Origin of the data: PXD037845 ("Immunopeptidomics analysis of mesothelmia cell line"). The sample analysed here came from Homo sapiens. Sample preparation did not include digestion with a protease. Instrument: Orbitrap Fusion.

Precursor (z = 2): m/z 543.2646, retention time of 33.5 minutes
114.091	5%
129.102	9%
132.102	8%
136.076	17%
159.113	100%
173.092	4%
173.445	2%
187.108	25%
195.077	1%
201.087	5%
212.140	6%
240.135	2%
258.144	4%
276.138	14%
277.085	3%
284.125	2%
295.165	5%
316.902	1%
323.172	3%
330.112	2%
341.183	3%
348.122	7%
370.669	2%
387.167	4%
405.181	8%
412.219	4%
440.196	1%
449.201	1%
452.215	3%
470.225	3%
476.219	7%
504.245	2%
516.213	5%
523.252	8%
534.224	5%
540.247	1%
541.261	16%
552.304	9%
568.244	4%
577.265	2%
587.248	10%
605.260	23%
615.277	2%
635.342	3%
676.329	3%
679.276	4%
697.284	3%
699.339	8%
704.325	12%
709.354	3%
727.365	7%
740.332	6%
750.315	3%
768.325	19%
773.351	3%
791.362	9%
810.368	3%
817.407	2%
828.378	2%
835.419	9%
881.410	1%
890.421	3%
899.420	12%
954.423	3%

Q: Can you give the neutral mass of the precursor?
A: It is 1084.515 Da, since (m/z − 1.00728) × 2 gives that value.

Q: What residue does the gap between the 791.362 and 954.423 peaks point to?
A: They sit 163.061 apart, and that matches tyrosine (Y) (residue mass 163.063).

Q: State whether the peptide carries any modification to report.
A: Yes, the following: oxidation on M5.

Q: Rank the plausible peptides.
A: SVAEM(ox)KEYI
Confidence in the match: 0.99

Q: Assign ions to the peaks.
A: 114.09 y1-H2O, 132.10 y1, 136.08 immonium Y, 159.11 a2, 173.09 internal AE-CO, 187.11 b2, 201.09 internal AE, 240.14 b3-H2O, 258.14 b3, 276.14 internal M(ox)K, 277.09 internal EM(ox), 295.17 y2, 330.11 internal AEM(ox)-H2O, 348.12 internal AEM(ox), 405.18 internal EM(ox)K, 470.23 b5-CH4SO, 476.22 internal AEM(ox)K, 516.21 b5-H2O, 534.22 b5, 552.30 y4, 568.24 internal M(ox)KEY, 635.34 y5-CH4SO, 699.34 y5, 727.37 b7-CH4SO, 773.35 b7-H2O, 791.36 b7, 810.37 y6-H2O, 828.38 y6, 835.42 y7-CH4SO, 881.41 y7-H2O, 890.42 b8-CH4SO, 899.42 y7, 954.42 b8

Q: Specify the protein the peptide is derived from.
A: Kinetochore-associated protein DSN1 homolog (DSN1, Q9H410), residues 207 to 215.

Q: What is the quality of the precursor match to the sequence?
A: Error in ppm: +3.3 (calculated m/z 543.2628).